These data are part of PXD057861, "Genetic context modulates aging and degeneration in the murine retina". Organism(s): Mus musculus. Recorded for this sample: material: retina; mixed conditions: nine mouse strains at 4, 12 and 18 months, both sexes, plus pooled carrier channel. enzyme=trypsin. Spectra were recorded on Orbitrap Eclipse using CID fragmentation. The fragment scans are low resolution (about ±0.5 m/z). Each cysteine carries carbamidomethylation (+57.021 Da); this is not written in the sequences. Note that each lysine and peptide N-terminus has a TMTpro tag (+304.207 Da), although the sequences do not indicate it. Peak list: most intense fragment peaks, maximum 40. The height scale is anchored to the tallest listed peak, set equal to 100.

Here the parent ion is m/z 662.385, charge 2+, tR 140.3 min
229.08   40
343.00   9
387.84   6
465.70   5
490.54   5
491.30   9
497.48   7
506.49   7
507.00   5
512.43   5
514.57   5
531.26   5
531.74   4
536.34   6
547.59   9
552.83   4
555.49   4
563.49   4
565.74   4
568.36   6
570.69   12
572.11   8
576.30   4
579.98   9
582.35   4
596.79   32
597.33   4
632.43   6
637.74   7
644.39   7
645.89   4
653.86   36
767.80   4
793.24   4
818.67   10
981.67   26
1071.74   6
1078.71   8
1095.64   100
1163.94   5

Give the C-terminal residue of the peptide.
L/I (leucine or isoleucine).

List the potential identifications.
LITWYNPL
ID confidence: 99%

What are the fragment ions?
b6: 1095.64
y2: 229.08
p-H2O(2+): 653.86
b5: 981.67
b4: 818.67
y3: 343.00
b6-NH3: 1078.71
b3: 632.43
b2: 531.26
y6: 793.24

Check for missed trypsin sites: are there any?
Zero missed sites.

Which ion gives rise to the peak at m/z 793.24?
m/z 793.24 corresponds to y6, i.e. the last 6 residues (TWYNPL), charge 1+.